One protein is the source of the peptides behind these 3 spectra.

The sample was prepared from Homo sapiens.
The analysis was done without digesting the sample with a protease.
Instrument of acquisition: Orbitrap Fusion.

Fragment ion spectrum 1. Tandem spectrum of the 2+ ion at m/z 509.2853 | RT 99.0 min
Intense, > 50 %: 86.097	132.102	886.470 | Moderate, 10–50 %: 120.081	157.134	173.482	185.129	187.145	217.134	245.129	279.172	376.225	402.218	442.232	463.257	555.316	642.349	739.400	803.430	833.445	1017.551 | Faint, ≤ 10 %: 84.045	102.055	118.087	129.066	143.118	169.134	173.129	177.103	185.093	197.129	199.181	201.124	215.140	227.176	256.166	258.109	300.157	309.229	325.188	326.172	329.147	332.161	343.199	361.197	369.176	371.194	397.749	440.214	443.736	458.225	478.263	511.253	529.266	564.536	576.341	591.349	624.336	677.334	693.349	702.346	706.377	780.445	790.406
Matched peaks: 132.102 = y1 +L, 279.172 = y2 +F, 376.225 = y3 +P, 463.257 = y4 +S, 576.341 = y5 +I, 833.445 = y8 +AGE, 185.129 = b2 +AL, 256.166 = b3 +A, 442.232 = b5 +GE, 555.316 = b6 +I, 642.349 = b7 +S, 739.400 = b8 +P, 886.470 = b9 +F, 624.336 = b7-18, 157.134 = a2, 129.066 = int AG, 173.129 = int IS-28, 185.093 = int SP, 201.124 = int IS, 217.134 = int PF-28, 245.129 = int PF, 258.109 = int AGE, 300.157 = int GEI, 332.161 = int SPF, 371.194 = int LAGE, 84.045 = immonium E-18, 86.097 = immonium L/I, 102.055 = immonium E, 120.081 = immonium F
Possible sequences: {"ALAGEISPFL": "99%"}

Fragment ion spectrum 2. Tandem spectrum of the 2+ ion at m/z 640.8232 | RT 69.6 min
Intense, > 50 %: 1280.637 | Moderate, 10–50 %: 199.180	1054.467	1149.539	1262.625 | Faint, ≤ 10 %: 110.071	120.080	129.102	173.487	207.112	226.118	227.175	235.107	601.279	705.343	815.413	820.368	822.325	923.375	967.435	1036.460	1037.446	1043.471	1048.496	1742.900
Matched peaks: 705.343 = y6, 820.368 = y7 +D, 967.435 = y8 +F, 1054.467 = y9 +S, 227.175 = b2 +LL, 1048.496 = b9, 1149.539 = b10 +T, 1036.460 = y9-18, 1037.446 = y9-17, 199.180 = a2, 1280.637 = precursor, 120.080 = immonium F
Possible sequences: {"LLSFDDDKNTL": "99%"}

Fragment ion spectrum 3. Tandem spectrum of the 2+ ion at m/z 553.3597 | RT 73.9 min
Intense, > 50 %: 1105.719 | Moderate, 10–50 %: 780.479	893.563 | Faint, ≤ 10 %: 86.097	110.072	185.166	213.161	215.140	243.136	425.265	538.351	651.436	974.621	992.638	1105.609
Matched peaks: 425.265 = y3 +HRI, 538.351 = y4 +I, 651.436 = y5 +I, 780.479 = y6 +E, 893.563 = y7 +L, 992.638 = y8 +V, 213.161 = b2 +LV, 974.621 = b8, 185.166 = a2, 1105.719 = precursor, 86.097 = immonium L/I, 110.072 = immonium H
Possible sequences: {"LVLEIIHRI": "99%"}

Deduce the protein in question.
Transformation/transcription domain-associated protein (TRRAP, Q9Y4A5).